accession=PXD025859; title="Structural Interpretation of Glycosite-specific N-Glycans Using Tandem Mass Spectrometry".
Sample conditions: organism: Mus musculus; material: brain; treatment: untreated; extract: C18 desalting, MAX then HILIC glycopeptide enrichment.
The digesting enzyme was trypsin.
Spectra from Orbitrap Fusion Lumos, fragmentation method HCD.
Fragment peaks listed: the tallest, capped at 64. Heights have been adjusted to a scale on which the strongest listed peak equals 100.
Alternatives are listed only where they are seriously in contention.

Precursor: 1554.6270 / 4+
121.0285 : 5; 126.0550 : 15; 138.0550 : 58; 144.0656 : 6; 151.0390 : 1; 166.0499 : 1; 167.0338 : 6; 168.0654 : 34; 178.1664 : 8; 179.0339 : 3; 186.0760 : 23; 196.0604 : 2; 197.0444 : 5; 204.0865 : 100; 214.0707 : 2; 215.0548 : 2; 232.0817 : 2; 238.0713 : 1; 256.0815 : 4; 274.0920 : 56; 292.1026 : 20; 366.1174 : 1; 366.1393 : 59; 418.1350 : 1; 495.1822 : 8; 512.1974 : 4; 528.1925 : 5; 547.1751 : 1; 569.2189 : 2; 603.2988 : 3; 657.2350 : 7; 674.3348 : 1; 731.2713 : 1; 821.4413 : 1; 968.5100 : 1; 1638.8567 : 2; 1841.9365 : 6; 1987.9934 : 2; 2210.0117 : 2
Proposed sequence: unknown
Precursor neutral mass: 6214.479 Da